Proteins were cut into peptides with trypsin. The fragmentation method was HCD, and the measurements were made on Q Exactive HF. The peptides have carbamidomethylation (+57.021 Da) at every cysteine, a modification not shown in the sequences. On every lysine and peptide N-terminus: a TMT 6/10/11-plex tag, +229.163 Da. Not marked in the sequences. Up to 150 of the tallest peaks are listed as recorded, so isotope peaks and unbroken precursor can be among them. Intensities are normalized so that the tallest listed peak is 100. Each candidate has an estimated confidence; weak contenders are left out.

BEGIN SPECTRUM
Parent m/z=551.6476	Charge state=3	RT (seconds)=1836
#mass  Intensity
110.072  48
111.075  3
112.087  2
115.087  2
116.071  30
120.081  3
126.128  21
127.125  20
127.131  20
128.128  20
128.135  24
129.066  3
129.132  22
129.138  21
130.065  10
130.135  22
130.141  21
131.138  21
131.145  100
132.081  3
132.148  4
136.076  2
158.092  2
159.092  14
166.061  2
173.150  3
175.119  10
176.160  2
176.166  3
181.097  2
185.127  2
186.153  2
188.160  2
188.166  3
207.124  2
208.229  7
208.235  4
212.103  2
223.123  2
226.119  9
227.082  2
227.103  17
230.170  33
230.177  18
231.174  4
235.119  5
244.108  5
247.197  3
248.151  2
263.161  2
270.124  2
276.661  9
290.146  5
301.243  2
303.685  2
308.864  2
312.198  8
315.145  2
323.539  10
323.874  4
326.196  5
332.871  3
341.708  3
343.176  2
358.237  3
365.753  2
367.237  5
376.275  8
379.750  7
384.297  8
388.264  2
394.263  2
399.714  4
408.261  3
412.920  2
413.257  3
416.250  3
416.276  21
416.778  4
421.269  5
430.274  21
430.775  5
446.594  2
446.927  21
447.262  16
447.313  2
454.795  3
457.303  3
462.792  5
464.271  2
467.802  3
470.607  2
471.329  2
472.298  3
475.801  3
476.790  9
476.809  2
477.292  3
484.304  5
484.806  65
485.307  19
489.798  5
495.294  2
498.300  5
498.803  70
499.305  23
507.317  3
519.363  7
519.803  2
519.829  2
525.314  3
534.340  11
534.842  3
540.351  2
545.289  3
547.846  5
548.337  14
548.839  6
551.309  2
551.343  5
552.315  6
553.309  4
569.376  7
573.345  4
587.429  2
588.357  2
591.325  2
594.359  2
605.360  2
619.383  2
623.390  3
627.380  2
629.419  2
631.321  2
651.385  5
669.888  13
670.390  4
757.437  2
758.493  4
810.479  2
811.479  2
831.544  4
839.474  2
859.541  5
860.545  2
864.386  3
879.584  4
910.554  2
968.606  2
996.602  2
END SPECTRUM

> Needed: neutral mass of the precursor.
Multiplying (m/z − 1.00728) by 3 gives a neutral mass of 1651.921 Da.

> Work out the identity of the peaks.
y(1) +P	116.071
b(1) +K	587.429
b(3) +GN	758.493
b(3)++	379.750
b(4) +T	859.541
b(4)++	430.274
b(5) +H	996.602
b(5)++	498.803
b(6)++ +V	548.337
b(8)++ +WG	669.888
y(2)-H2O	226.119
y(2)-NH3	227.103
b(4)-H2O++	421.269
b(5)-H2O++	489.798
a(4)	831.544
a(5)	968.606
WGA internal	315.145
VWG internal	343.176
immonium H	110.072
immonium W	159.092
whole tag	230.170
reporter	126.128
reporter	127.125
reporter	127.131
reporter	128.128
reporter	128.135
reporter	129.132
reporter	129.138
reporter	130.135
reporter	130.141
reporter	131.138
reporter	131.145
immonium H isotope	111.075
reporter isotope	132.148
whole tag isotope	231.174
b(4)++ isotope	430.775
b(5)++ isotope	499.305
b(6)++ isotope	548.839
b(8)++ isotope	670.390
b(4) isotope	860.545

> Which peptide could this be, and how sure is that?
* KGNTHVWGAQP [firm, 99%]